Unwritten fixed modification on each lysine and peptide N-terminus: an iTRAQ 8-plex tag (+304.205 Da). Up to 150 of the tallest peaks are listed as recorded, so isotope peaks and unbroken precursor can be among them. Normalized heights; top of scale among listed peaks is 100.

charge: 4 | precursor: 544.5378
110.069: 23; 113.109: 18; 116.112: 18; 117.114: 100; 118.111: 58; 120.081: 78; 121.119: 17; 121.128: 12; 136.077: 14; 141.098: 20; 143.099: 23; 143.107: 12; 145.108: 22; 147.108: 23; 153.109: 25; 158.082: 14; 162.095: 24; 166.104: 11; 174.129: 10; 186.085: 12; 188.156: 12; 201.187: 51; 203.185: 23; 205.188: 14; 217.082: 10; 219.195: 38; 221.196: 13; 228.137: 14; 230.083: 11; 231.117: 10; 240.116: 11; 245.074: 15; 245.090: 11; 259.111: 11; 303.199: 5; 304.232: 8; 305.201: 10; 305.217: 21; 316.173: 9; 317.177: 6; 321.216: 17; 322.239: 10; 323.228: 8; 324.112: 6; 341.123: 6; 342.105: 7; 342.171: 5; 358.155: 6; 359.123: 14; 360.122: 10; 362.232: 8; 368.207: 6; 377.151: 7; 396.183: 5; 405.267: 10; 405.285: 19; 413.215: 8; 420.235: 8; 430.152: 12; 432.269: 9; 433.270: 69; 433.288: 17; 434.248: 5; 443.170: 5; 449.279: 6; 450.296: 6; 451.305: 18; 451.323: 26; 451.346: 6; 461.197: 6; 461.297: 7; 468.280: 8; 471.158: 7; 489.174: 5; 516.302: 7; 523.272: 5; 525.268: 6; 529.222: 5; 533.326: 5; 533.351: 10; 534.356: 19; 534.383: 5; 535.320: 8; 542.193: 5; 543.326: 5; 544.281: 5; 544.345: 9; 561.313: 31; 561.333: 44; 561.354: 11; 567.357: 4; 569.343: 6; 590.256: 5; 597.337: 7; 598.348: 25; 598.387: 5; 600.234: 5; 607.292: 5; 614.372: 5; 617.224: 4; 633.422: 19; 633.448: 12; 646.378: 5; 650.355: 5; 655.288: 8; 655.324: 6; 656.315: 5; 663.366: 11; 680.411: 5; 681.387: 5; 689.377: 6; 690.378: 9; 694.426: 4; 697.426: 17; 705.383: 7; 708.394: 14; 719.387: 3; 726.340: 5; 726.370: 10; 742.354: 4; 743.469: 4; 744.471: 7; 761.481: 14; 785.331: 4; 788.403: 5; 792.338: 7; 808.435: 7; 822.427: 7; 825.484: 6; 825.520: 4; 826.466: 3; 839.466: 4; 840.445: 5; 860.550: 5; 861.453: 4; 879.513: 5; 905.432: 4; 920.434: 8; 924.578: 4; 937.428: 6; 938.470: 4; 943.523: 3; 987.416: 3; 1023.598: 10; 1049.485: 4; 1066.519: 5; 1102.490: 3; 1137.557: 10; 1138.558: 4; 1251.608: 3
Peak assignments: 451.323 y_1, 598.348 y_2, 697.426 y_3, 825.484 y_4, 924.578 y_5, 433.270 b_1, 561.333 b_2, 708.394 b_3, 822.427 b_4, 1066.519 b_6, 1137.557 b_7, 1251.608 b_8, 534.356 y_2-CH4SO, 633.422 y_3-CH4SO, 761.481 y_4-CH4SO, 808.435 y_4-NH3, 860.550 y_5-CH4SO, 690.378 b_3-H2O, 920.434 b_5-NH3, 1049.485 b_6-NH3, 405.285 a_1, 533.351 a_2, 680.411 a_3, 359.123 internal NDE, 377.151 internal FND, 413.215 internal ANVQ, 430.152 internal NDEA, 305.217 intact tag, 113.109 reporter ion, 116.112 reporter ion, 117.114 reporter ion, 118.111 reporter ion, 121.119 reporter ion, 1138.558 b_7 M+1
Best candidate: QQFNDEANVQVM[Oxidation]K
Probability: 99%
Not ruled out: none
Mods: oxidation on M12
Formula: C79[13C]14H151N25[15N]2O30S
Error: -1.4 ppm
Share of listed intensity explained: 35%
Cleavages seen: 11 of 12
Protein: Sarcosine oxidase subunit beta (TEU_04125, A0A097QSZ3)
Position in protein: 57-69
Organism: Thermococcus eurythermalis
Observed mass: 2174.122 Da

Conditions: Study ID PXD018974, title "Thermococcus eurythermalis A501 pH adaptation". Organism of origin: Thermococcus eurythermalis. Sample details: strain: A501; material: cells; medium: Thermococcales rich medium; time: mid-exponential phase; mixed conditions: pH 4, pH 7 (control), pH 9; genome: CP008887-CP008888. The protease here was trypsin. MS/MS acquired on TripleTOF 5600.